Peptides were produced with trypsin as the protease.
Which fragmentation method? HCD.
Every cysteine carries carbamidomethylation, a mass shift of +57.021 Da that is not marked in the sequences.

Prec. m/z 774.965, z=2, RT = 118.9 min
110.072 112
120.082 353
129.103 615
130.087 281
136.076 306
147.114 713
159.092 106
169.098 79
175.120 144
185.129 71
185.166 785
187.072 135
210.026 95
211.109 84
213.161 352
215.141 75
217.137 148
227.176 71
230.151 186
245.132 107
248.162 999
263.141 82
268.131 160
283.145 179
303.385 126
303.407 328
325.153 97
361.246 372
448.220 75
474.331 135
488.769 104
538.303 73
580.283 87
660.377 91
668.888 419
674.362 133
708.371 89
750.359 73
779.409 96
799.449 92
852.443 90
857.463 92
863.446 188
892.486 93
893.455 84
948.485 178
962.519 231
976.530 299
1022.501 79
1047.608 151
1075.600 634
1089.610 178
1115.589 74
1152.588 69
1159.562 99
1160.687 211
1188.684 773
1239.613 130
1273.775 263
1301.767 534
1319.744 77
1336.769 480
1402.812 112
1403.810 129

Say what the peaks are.
y1+ (147.114) | y2+ (248.162) | y3+ (361.246) | y4+ (474.331) | y11+ (1336.769) | y11++ (668.888) | b2+ (213.161) | b7+ (799.449) | b8+ (962.519) | b9+ (1075.600) | b9++ (538.303) | b10+ (1188.684) | b11+ (1301.767) | b12+ (1402.812) | y1-H2O+ (129.103) | y1-NH3+ (130.087) | y2-H2O+ (230.151) | y11-NH3+ (1319.744) | y11-NH3++ (660.377) | a2+ (185.166) | a9+ (1047.608) | a10+ (1160.687) | a11+ (1273.775) | GE internal (187.072) | LT internal (215.141) | LL internal (227.176) | PFRGEY internal (750.359) | imm(F) (120.082) | imm(Y) (136.076) | b12+ isotope (1403.810)

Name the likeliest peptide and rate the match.
1. IVPFRGEYLLLTK 99%